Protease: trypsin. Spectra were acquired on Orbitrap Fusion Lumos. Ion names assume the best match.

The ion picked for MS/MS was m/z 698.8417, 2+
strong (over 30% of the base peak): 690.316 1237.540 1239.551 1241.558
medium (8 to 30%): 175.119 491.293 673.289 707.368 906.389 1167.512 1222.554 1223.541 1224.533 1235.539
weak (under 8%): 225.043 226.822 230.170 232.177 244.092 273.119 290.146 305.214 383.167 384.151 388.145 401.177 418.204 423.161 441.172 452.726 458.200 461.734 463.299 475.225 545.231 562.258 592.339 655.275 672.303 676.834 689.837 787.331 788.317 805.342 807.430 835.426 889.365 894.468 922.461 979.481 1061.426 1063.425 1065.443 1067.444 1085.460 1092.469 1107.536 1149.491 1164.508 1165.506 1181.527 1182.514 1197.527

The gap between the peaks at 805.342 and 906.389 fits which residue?
Taking the difference yields 101.047, in agreement with threonine (T), residue mass 101.048.

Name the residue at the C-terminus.
The residue is arginine (R).

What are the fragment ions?
175.12 is y1, 290.15 is y2, 418.20 is y3, 475.23 is y4, 562.26 is y5, 690.32 is y6, 805.34 is y7, 906.39 is y8, 491.29 is b1, 592.34 is b2, 707.37 is b3, 835.43 is b4, 922.46 is b5, 979.48 is b6, 1107.54 is b7, 1222.55 is b8, 273.12 is y2-NH3, 401.18 is y3-NH3, 458.20 is y4-NH3, 545.23 is y5-NH3, 672.30 is y6-H2O, 673.29 is y6-NH3, 787.33 is y7-H2O, 788.32 is y7-NH3, 889.37 is y8-NH3, 463.30 is a1, 807.43 is a4, 894.47 is a5, 689.84 is parent-H2O^2+, 244.09 is internal DQ, 388.15 is internal DQSG, 305.21 is intact tag

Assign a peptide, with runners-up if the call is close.
[TMTpro]-WTDQSGQDR, very high, 99%